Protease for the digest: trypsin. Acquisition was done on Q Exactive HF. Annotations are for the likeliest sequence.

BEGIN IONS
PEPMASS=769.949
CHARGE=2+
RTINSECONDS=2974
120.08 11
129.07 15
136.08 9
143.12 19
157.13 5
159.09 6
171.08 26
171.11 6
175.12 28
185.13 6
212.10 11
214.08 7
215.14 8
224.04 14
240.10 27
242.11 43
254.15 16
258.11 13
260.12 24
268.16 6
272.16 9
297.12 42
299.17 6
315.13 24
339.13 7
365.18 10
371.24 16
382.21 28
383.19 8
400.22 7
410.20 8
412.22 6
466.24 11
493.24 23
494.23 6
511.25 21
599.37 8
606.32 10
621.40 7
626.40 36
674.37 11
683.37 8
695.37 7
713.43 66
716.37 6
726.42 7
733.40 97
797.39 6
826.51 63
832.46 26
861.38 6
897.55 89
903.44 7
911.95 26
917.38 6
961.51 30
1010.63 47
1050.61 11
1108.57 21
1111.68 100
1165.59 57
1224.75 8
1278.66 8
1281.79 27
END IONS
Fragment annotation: 175.12: y1 +R, 626.40: y6, 713.43: y7 +S, 826.51: y8 +L, 897.55: y9 +A, 1010.63: y10 +L, 1111.68: y11 +T, 1281.79: y13 +GI, 258.11: b2 +EQ, 315.13: b3 +G, 240.10: b2-H2O, 297.12: b3-H2O, 410.20: b4-H2O, 511.25: b5-H2O, 695.37: b7-H2O, 143.12: internal GI-CO, 157.13: internal LA-CO, 171.11: internal GI, 185.13: internal LA, 215.14: internal IT, 254.15: internal GIT-H2O, 268.16: internal PVA, 272.16: internal GIT, 299.17: internal QGI, 400.22: internal QGIT
Peptide: EQGITLALSPVALAR
Confidence: 99%
Alternatives: none in contention
Mods: none; Theoretical neutral mass: 1537.8828 Da; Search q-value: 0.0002; Order taken from the database: E1-Q2, P10-A14
Looks chimeric with: TSALGFEVPGIYAGR (2+, m/z 769.41): 260.12: b3, 466.24: y4, 733.40: y7, 832.46: y8, 961.51: y9, 1108.57: y10, 1165.59: y11